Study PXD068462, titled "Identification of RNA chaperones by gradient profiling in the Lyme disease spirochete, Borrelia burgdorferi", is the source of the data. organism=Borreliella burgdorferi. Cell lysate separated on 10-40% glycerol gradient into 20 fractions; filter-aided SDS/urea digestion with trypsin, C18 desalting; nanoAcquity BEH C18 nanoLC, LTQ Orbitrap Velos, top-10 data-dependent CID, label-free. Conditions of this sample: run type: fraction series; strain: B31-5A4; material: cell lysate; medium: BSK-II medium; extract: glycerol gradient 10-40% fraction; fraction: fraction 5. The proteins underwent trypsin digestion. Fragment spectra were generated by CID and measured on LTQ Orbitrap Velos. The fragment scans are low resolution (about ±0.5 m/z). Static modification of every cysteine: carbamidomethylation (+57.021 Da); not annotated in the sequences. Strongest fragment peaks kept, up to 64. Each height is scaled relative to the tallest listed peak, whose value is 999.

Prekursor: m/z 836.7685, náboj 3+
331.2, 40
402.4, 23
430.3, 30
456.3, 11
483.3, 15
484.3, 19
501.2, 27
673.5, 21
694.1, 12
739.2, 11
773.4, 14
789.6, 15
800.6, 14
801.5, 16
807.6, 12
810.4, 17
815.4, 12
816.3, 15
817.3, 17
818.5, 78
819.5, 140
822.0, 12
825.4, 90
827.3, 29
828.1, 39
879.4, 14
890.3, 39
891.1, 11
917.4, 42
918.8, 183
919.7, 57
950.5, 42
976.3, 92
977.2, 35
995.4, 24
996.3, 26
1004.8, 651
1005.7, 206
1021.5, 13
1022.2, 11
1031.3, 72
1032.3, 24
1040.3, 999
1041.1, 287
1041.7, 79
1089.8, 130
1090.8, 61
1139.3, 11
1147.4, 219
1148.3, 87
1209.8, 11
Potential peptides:
1. TNDVAGDGTTTATVLAYAIAREGLK, probability 0.90
PTMs: none | Calculated monoisotopic mass: 2507.2867 Da | Precursor mass error: -1.2 ppm | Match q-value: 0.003 | Protein match: Chaperonin GroEL (groEL, P0C923) | Residues: 80-104 | Protein's organism: Borreliella burgdorferi | Precursor neutral mass: 2507.284 Da
Peaks accounted for: 331.2 [b3]; 402.4 [a4]; 430.3 [b4]; 501.2 [b5]; 890.3 [y17(2+)]; 918.8 [y18(2+) or b19(2+)]; 976.3 [y19(2+)]; 1004.8 [y20(2+)]; 1031.3 [y21-H2O(2+)]; 1040.3 [y21(2+)]; 1089.8 [y22(2+)]; 1147.4 [y23(2+)]